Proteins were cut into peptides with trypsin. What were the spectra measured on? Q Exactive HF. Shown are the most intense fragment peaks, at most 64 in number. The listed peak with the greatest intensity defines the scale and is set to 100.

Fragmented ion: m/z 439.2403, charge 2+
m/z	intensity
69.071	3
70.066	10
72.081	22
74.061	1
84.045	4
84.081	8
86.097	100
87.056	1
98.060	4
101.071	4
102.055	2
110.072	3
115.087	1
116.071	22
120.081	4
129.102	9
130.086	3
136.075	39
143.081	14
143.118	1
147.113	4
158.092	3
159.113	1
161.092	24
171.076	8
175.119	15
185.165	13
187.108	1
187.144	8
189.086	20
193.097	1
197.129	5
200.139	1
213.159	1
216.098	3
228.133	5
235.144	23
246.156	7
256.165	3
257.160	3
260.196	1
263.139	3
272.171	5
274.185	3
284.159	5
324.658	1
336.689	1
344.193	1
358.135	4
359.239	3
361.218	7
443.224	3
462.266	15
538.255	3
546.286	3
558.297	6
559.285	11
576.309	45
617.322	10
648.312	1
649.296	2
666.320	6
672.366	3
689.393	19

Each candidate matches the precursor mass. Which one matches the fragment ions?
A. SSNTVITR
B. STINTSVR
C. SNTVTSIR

Answer: B

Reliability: high, 99%
Peak assignments: 86.097: imm L/I, 576.309: y5, 161.092: a2, 72.081: imm V, 189.086: b2, 689.393: y6, 462.266: y4, 175.119: y1, 559.285: y5-NH3, 171.076: b2-H2O, 361.218: y3, 558.297: y5-H2O, 284.159: b3-H2O, 228.133: int. IN, 274.185: y2, 216.098: int. NT, 158.092: y1-NH3, 257.160: y2-NH3, 672.366: y6-NH3, 74.061: imm T, 87.056: imm N, 200.139: int. IN-CO, 344.193: y3-NH3, 187.108: int. SV, 159.113: int. SV-CO, 336.689: y6-NH3 2+